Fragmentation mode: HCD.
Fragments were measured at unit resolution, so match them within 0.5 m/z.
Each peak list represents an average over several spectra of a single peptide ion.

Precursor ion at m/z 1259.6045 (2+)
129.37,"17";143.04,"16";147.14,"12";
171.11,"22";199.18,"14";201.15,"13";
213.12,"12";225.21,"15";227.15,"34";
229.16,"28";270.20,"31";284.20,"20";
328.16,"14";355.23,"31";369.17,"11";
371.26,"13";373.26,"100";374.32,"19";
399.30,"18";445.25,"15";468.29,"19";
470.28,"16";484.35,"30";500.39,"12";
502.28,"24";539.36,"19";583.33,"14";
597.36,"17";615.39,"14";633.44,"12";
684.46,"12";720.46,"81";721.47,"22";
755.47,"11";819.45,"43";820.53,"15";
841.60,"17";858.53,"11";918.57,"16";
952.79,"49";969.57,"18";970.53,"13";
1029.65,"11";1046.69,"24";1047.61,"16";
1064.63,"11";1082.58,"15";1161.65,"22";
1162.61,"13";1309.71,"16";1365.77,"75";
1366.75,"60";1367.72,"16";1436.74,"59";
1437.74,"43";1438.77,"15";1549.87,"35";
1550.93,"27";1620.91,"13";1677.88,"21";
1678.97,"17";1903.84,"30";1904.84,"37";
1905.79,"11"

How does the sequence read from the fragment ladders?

For the precursor at m/z 1259.6045 in charge state 2+, the neutral mass is 2517.194 Da.

y ladder as read from the C-terminus, with water plus a proton (19.018) as the base:
y1 147.14: +128.12 = K/Q
y3 373.26: +226.12 = a gap that may be E + P, or L/I + L/I (this step gives no order)
y4 502.28: +129.02 = E
y5 633.44: +131.16 = M
y6 720.46: +87.02 = S
y7 819.45: +98.99 = V
y8 918.57: +99.12 = V
y9 1046.69: +128.12 = K/Q
y10 1161.65: +114.96 = D
y12 1365.77: +204.12 = a gap that may be C + T, or F + G, or G + M(+15.99) (this step gives no order)
y13 1436.74: +70.97 = A
y14 1549.87: +113.13 = L/I
y15 1620.91: +71.04 = A
y16 1677.88: +56.97 = G
y18 1903.84: +225.96 = a gap that may be E + P, or L/I + L/I (this step gives no order)
Difference between MH+ and the last y ion: 614.36 = residues not identified by this step

b series, read from the N-terminus, starting from a proton (1.007):
b2 171.11: +170.10 = a gap that may be A + V, or G + L/I (this step gives no order)
b3 270.20: +99.09 = V
b4 399.30: +129.10 = E
b5 500.39: +101.09 = T
b6 615.39: +115.00 = D
b8 841.60: +226.21 = a gap that may be E + P, or L/I + L/I (this step gives no order)
b? 969.57: +127.97 = a gap that may be K/Q, or A + G (this step gives no order)
b? 1082.58: +113.01 = L/I

Partial sequence: {170.10}VETD{226.21}GALA{204.12}D(K/Q)VVSME{226.12}(K/Q). Any L could be I.

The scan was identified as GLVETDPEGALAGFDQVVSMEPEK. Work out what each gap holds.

170.10 Da is GL, whose residues add up to 170.106.
226.21 Da is PE, whose residues add up to 226.095.
204.12 Da is GF, whose residues add up to 204.090.
226.12 Da is PE, whose residues add up to 226.095.
Peptide mass: 2517.194 Da (calculated).

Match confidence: 0.99
Matched peaks: a_2 at 143.04, y_1 at 147.14, b_2 at 171.11, b_3 at 270.20, y_3-H2O at 355.23, a_4 at 371.26, y_3 at 373.26, y_3 isotope at 374.32, b_4 at 399.30, b_5 at 500.39, y_4 at 502.28, b_6-H2O at 597.36, b_6 at 615.39, y_5 at 633.44, a_7 at 684.46, y_6 at 720.46, y_6 isotope at 721.47, y_7 at 819.45, y_7 isotope at 820.53, b_8 at 841.60, y_8 at 918.57, y_18(2+) at 952.79, b_10 at 969.57, b_10 isotope at 970.53, y_9-NH3 at 1029.65, y_9 at 1046.69, y_9 isotope at 1047.61, b_11-H2O at 1064.63, b_11 at 1082.58, y_10 at 1161.65, y_10 isotope at 1162.61, y_12 at 1365.77, y_12 isotope at 1366.75, y_13 at 1436.74, y_13 isotope at 1437.74, y_14 at 1549.87, y_14 isotope at 1550.93, y_15 at 1620.91, y_16 at 1677.88, y_16 isotope at 1678.97, y_18 at 1903.84, y_18 isotope at 1904.84